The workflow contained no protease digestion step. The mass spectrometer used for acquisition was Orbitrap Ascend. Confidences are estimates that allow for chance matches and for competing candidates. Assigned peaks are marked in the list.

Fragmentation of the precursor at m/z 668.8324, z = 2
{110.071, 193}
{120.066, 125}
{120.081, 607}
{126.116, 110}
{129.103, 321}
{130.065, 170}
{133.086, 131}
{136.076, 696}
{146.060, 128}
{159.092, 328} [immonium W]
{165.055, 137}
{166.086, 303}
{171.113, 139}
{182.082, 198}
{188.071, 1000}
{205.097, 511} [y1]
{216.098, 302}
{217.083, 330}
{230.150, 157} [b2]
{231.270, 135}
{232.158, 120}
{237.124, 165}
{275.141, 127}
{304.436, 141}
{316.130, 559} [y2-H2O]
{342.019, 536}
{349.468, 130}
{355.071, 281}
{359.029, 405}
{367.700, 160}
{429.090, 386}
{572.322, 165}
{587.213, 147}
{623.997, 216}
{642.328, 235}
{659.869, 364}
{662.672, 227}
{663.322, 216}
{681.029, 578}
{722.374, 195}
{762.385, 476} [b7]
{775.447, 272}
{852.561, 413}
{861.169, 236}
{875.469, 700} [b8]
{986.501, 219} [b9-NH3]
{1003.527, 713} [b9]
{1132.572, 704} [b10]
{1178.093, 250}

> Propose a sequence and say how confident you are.
1. KTSMQSVLQEW	99%

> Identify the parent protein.
Nesprin-2 (SYNE2, Q8WXH0), residues 5269 to 5279.

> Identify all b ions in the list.
b2, b7, b8, b9 and b10.

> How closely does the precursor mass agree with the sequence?
A theoretical m/z of 668.8319 puts the error at +0.7 ppm.

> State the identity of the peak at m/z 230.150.
Ion b2 is the peak at m/z 230.150: the first 2 residues (KT), charge 1+.